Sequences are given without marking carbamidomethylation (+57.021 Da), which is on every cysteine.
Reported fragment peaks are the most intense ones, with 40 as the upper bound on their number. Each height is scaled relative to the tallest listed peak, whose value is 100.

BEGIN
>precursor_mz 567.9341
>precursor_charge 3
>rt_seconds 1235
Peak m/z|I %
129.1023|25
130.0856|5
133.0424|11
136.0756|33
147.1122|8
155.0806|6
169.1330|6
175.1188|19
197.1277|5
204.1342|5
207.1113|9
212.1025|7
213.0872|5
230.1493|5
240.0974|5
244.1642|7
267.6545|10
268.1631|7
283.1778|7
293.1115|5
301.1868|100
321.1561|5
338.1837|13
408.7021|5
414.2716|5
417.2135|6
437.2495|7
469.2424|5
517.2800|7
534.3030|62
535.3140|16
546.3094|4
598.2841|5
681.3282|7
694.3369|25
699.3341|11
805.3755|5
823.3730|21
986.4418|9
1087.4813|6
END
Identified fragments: immonium C(cam) 133.0424 | immonium Y 136.0756 | internal PV-CO 169.1330 | y1 175.1188 | internal PV 197.1277 | internal TK 230.1493 | b2-H2O 240.0974 | y4^2+ 267.6545 | internal YE 293.1115 | y2-NH3 321.1561 | y2 338.1837 | y3 437.2495 | b4-H2O 469.2424 | y4-NH3 517.2800 | y4 534.3030 | b5-NH3 598.2841 | y5 694.3369 | b6-NH3 699.3341 | y6-H2O 805.3755 | y6 823.3730 | y7 986.4418 | y8 1087.4813
Putative peptide: QETKQTYECPVYR 99%
PTMs: only the fixed ones
Molecular formula: C73H112N20O25S
Calculated mass: 1700.7828 Da
Precursor error: -1.4 ppm
Bond coverage: 8 of 12
Order not shown by the fragments: Q1-Q5

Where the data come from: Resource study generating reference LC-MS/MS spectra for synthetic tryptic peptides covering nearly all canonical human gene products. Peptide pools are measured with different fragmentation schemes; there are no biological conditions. Which fragmentation method? HCD. Source: synthetic peptides.